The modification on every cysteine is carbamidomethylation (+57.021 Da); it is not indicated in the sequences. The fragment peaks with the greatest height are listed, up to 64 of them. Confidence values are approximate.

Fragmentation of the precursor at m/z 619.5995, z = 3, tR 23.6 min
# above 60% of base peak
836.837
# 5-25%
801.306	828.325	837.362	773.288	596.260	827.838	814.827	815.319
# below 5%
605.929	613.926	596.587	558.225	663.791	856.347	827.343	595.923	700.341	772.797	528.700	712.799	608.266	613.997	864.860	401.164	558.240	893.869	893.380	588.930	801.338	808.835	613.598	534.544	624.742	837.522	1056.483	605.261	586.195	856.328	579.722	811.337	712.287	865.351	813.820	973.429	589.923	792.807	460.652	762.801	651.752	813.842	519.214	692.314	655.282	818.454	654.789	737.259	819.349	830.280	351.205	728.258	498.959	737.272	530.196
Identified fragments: none made
Assignment: not identified

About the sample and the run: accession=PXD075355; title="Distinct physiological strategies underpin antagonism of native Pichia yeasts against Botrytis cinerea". The study's record names Pichia kudriavzevii and Pichia kluyveri. Tryptic peptides (200 ng) separated on nanoElute C18 column with 20-min gradient; timsTOF Pro 2, DDA-PASEF, m/z 100–1700, label-free; identification with PEAKS. Cleaved with trypsin. Instrument used: timsTOF Pro.